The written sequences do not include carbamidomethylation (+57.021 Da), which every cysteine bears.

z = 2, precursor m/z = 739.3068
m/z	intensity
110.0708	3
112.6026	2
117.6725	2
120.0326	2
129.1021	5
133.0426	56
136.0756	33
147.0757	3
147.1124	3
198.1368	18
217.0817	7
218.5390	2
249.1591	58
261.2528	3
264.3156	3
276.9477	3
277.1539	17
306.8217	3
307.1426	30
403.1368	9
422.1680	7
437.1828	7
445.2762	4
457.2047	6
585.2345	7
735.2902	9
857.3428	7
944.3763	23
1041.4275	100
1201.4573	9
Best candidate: YLCPSSNAYDCK, firm
Modifications: only the fixed ones
Elemental formula: C62H92N16O22S2
Calculated monoisotopic mass: 1476.6014 Da
Explained intensity: 83%
Backbone bonds with an ion: 8 of 11
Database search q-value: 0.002
Protein match: Proteasome subunit alpha type (A0A5K4F0M9)
Fragment assignments: y1 147.1124, y2 307.1426, y3 422.1680, y4 585.2345, y7 857.3428, y8 944.3763, y9 1041.4275, y10 1201.4573, b2 277.1539, b3 437.1828, y1-H2O 129.1021, a2 249.1591, internal PSSNA 457.2047, imm. C(cam) 133.0426, imm. Y 136.0756

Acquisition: Species of origin: Schistosoma mansoni. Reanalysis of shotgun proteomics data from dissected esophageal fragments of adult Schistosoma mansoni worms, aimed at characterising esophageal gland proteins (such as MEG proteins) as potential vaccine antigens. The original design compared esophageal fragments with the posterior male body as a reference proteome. Digested with trypsin. Instrument for these spectra: Q Exactive HF.